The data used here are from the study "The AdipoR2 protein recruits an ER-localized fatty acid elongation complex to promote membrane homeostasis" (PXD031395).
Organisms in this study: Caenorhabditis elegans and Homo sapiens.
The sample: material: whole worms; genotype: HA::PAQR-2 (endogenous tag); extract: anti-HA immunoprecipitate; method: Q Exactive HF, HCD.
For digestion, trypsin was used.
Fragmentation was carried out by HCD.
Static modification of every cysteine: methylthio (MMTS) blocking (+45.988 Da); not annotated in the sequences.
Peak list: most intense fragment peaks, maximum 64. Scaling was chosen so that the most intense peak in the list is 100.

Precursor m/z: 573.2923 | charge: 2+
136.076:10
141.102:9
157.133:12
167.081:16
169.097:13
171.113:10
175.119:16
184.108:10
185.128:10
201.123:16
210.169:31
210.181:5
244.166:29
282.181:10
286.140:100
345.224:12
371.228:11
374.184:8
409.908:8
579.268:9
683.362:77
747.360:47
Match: LGDLPAWM(+15.99)AR [98%]
Modifications: oxidation on M8
Formula: C51H80N14O14S
Share of listed intensity explained: 64%
Bonds covered: 5 of 9
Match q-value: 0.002
Residues the ladder does not order: L1-G2, P5-A6, W7-A9
Fragment assignments: 175.119 is y1 | 579.268 is y4 | 747.360 is y6 | 374.184 is y6++ | 171.113 is b2 | 286.140 is b3 | 683.362 is y6-CH4SO | 141.102 is int. PA-CO | 169.097 is int. PA | 282.181 is int. LPA